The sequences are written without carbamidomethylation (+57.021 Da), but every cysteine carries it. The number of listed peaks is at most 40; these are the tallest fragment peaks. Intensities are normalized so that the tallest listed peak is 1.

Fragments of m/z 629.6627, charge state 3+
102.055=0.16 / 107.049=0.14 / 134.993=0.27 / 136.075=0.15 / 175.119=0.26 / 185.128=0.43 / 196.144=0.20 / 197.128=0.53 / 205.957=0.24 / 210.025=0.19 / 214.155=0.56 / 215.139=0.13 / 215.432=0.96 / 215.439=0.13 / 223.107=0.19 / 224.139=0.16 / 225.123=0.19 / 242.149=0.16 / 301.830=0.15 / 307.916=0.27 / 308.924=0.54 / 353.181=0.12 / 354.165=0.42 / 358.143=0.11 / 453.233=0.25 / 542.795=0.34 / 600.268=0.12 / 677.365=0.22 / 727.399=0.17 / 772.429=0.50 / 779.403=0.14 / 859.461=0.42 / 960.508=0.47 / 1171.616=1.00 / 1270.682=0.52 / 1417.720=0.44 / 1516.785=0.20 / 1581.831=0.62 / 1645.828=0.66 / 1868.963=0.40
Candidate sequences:
- QLEVM(+15.99)VSGPGAGRETAIR: 0.90
Modifications: oxidation on M5
Molecular formula: C78H135N25O27S
Calculated monoisotopic mass: 1885.9680 Da
Mass error: -0.9 ppm
Share of listed intensity explained: 50%
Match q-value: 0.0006
From protein: Small ribosomal subunit protein uS11 (rpsK, P73298)
Position in protein: 82-99
Taxon: Synechocystis sp.
Precursor neutral mass: 1885.966 Da
Order taken from the database: Q1-L2, G8-I17
Assigned peaks:
  102.055 imm. E
  175.119 y1
  185.128 int AI
  214.155 a2
  224.139 b2-H2O
  225.123 b2-NH3
  242.149 b2
  353.181 b3-H2O
  354.165 b3-NH3
  453.233 b4-NH3
  542.795 y11 2+
  600.268 b5-NH3
  1171.616 y12
  1270.682 y13
  1417.720 y14
  1516.785 y15
  1581.831 y16-CH4SO
  1645.828 y16

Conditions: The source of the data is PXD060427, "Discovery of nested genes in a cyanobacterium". The origin of the sample is Synechocystis sp. PCC 6803. Conditions of this sample: strain: PCC 6803; material: cells; genotype: wild type with plasmid pVZ322S expressing Slr1079-3xFLAG; treatment: bait: Slr1079-3xFLAG; time: 24 h after rhamnose induction; medium: CD medium (high-density cultivation); extract: anti-FLAG co-immunoprecipitation eluate. The peptides result from digestion with trypsin. Spectra were acquired on Q Exactive HF. Multiply charged fragments may be listed at their singly charged m/z, since the data were charge-deconvoluted.